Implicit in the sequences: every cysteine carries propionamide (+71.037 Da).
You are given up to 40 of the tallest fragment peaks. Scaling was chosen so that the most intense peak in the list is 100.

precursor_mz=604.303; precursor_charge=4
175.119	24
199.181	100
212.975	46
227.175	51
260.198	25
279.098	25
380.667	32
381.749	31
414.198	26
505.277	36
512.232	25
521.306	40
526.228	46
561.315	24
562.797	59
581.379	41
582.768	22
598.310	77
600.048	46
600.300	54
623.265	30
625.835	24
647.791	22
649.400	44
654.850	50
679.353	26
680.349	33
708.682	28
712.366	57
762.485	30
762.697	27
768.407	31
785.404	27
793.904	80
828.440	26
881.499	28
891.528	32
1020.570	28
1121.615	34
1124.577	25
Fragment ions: 260.198 = y2 +LK | 521.306 = y4 +NF | 649.400 = y5 +K | 762.485 = y6 +L | 381.749 = y6++ | 891.528 = y7 +E | 1020.570 = y8 +E | 1121.615 = y9 +T | 561.315 = y9++ | 625.835 = y10++ +E | 762.697 = y19+++ | 623.265 = b5 | 380.667 = b6++ +H | 526.228 = b9++ +SGF | 582.768 = b10++ +I | 600.048 = precursor-NH3++++ | 600.300 = precursor-NH3++++ M+1
ID: KYDTDHSGFIETEELKNFLK [secure]
Modifications: none
Chemical formula: C109H164N26O36
Calculated mass: 2413.1802 Da
Intensity explained: 38%
Bonds covered: 12 of 19
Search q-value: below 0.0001
From protein: Calbindin (CALB1, P04467)
Position in protein: 109-128
Taxon: Bos taurus
Precursor neutral mass: 2413.183 Da

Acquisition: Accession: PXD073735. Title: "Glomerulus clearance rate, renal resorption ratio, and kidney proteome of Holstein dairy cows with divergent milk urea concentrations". Sample organism: Bos taurus. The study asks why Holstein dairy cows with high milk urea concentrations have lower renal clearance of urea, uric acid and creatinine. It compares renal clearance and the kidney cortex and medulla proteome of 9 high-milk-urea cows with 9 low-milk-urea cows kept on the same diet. Experimental condition: strain: German Holstein; material: kidney cortex and medulla; medium: total mixed ration, 15% crude protein. Digested with trypsin. The data come from Q Exactive HF.